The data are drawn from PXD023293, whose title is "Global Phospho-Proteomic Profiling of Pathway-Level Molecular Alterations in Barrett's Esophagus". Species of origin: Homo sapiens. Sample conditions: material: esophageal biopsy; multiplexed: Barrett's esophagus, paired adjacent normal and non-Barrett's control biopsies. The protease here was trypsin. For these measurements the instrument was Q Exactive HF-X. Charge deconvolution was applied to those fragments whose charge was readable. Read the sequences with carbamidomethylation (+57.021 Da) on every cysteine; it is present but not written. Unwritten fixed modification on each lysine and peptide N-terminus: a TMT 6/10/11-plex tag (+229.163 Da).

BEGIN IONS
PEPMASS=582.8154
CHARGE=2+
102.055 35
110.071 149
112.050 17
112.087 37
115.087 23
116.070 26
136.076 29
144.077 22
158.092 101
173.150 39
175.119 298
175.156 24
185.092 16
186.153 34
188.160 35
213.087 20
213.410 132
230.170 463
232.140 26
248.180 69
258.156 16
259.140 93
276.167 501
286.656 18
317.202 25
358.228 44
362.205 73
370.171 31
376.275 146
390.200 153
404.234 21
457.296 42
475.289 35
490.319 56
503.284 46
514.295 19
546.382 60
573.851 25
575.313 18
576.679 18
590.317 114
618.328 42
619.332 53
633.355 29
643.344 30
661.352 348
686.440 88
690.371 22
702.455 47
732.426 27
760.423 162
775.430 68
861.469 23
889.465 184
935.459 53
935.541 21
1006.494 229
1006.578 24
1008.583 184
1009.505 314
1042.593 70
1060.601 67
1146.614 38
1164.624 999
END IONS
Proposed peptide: CISAVETR
Certainty: high
Not ruled out: -
Modifications: only the fixed ones
Chemical formula: C45[13C]4H86N13[15N]O16S
Precursor error: -0.8 ppm
Backbone bonds with an ion: 7 of 7
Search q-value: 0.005
Protein's organism: Homo sapiens
Order not fixed by the main ion series: none
Fragment ions: 102.055 imm(E), 112.087 imm(R-NH3), 158.092 y1-NH3, 175.119 y1, 230.170 intact tag, 258.156 y2-H2O, 259.140 y2-NH3, 276.167 y2, 362.205 a1, 390.200 b1, 475.289 a2, 503.284 b2, 575.313 y5, 590.317 b3, 633.355 a4, 643.344 b4-H2O, 661.352 b4, 732.426 a5, 760.423 b5, 775.430 y7, 861.469 a6, 889.465 b6, 1164.624 precursor